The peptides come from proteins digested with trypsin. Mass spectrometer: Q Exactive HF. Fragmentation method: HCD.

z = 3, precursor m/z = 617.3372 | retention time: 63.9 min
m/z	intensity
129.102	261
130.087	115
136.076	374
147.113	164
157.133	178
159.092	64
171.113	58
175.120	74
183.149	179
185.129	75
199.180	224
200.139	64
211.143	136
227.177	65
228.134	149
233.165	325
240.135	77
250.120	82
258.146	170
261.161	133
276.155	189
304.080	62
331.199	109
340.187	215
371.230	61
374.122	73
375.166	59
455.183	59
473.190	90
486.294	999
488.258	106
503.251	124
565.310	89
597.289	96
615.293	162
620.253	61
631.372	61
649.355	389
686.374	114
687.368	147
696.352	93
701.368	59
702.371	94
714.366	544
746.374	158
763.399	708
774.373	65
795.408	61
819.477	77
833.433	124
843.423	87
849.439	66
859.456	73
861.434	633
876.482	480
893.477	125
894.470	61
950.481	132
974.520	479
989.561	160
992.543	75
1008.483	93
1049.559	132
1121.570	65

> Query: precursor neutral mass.
Taking the proton mass 1.00728 off the m/z and then multiplying by 3 gives 1848.990 Da.

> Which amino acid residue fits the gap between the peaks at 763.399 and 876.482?
The gap is 113.083, which matches leucine or isoleucine (L/I), residue mass 113.084.

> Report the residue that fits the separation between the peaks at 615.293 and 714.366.
It works out to 99.073, which fits valine (V) (residue mass 99.068).

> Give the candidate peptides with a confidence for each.
KIEDEVFLINYPIEK
Posterior probability: 99%
Other possibilities: -

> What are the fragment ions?
129.102 [y1-18], 130.087 [y1-17], 136.076 [imm Y], 147.113 [y1], 183.149 [internal-PI-28], 199.180 [internal-LI-28], 200.139 [internal-IN-28], 211.143 [internal-PI], 227.177 [internal-LI], 228.134 [internal-IN], 233.165 [internal-FL-28], 258.146 [y2-18], 261.161 [internal-FL], 276.155 [y2], 340.187 [internal-PIE], 371.230 [b3], 374.122 [internal-EDE], 375.166 [internal-NYP], 473.190 [internal-EDEV], 486.294 [y4], 503.251 [internal-YPIE], 597.289 [b5-18], 615.293 [b5], 649.355 [y5], 686.374 [a6], 696.352 [b6-18], 714.366 [b6], 746.374 [y6-17], 763.399 [y6], 843.423 [b7-18], 859.456 [y7-17], 861.434 [b7], 876.482 [y7], 974.520 [b8], 989.561 [y8]

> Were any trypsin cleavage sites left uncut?
No cut occurred after K1, so the count is 1.

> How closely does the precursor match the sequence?
m/z calculated: 617.3364. Resulting error: +1.3 ppm.